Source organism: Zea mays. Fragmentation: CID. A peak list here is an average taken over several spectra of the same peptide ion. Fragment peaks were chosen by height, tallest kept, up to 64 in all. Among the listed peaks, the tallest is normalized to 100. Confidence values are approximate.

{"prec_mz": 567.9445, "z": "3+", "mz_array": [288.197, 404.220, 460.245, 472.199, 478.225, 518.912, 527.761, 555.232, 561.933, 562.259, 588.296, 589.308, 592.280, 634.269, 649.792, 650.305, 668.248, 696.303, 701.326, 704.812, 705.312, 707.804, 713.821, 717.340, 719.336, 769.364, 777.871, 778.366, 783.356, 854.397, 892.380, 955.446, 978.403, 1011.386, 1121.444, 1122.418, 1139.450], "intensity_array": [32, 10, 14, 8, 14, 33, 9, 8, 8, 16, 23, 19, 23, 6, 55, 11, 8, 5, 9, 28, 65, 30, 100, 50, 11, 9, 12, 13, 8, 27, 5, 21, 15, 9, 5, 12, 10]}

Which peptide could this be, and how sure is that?
FKQDEVTHEQGDIR 0.99

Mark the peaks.
- 713.821: y12^2+
- 705.312: y12-17^2+
- 649.792: y11^2+
- 717.340: y6
- 518.912: y13^3+
- 288.197: y2
- 707.804: b12^2+
- 704.812: y12-18^2+
- 854.397: y7
- 588.296: y5
- 592.280: y10^2+
- 955.446: y8
- 562.259: precursor-17^3+
- 460.245: y4
- 478.225: y8^2+
- 778.366: y13^2+ iso1
- 777.871: y13^2+
- 650.305: y11^2+ iso1
- 404.220: b3
- 769.364: y13-17^2+
- 527.761: y9^2+
- 472.199: internal-QDEV
- 561.933: precursor-18^3+